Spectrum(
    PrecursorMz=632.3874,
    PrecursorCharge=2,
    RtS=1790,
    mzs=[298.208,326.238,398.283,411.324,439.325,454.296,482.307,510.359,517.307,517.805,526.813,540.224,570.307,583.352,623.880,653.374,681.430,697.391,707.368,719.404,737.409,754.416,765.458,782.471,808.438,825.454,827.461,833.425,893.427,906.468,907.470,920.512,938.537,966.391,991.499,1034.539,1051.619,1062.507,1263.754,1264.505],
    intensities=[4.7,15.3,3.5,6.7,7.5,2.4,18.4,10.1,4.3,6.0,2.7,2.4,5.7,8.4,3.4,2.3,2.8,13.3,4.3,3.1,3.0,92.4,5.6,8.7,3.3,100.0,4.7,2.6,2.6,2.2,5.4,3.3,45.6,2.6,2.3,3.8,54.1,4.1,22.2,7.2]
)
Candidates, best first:
1. LVIIAGNTPPLR - 0.99
Chemical formula: C58H102N16O15 | Theoretical neutral mass: 1262.7711 Da | Error: -8.5 ppm | Matched intensity: 79% | Cleavages seen: 7 of 11 | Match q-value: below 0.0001 | Protein match: Ribosomal protein eL8/eL30/eS12/Gadd45 domain-containing protein (PDIGIT_LOCUS8060, A0A9W4XNJ2) | Protein positions: 44-55 | Measured neutral mass: 1262.760 Da | Order not shown by the fragments: L1-V2, P9-R12
Fragment matches:
298.208 int IIA
326.238 b3
439.325 b4
482.307 y4
510.359 b5
517.307 y10-H2O²⁺
517.805 y10-NH3²⁺
583.352 y5
623.880 parent-NH3²⁺
681.430 b7
697.391 y6
754.416 y7
782.471 b8
825.454 y8
938.537 y9
1051.619 y10

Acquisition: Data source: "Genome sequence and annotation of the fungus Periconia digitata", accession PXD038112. Taxon: Periconia digitata. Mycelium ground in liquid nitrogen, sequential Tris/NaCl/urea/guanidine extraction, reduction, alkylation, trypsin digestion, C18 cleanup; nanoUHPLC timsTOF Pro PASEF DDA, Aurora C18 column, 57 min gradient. The sample: strain: Y3 (CNCM I-4278); material: mycelium. The proteins underwent trypsin digestion. Instrument | timsTOF Pro.